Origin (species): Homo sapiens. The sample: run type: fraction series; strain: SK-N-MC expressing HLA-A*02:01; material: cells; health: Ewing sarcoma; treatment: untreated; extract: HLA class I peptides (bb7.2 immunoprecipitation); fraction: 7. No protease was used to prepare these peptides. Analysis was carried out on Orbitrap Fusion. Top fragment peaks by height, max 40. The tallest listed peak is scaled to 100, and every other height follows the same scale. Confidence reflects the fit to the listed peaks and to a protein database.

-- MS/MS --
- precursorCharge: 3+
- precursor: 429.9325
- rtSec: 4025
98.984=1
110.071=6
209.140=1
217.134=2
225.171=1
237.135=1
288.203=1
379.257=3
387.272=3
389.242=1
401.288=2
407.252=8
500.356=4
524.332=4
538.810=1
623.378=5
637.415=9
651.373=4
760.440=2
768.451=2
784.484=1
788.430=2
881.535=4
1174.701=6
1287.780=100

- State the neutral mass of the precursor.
  A neutral mass of 1286.776 Da follows from (m/z − 1.00728) × 3.

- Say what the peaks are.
  288.20 is y2; 401.29 is y3; 500.36 is y4; 637.42 is y5; 784.48 is y6; 881.54 is y7; 407.25 is b3; 651.37 is b5; 788.43 is b6; 389.24 is b3-H2O; 379.26 is a3; 623.38 is a5; 760.44 is a6; 1287.78 is parent; 110.07 is immonium H

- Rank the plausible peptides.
  RLHPFHVIRI
Match probability: 0.99
Other contenders: none close

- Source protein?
  Ribosomal protein uL16-like (RPL10L, Q96L21), residues 90 to 99; it is shared, with other genes numbering 1.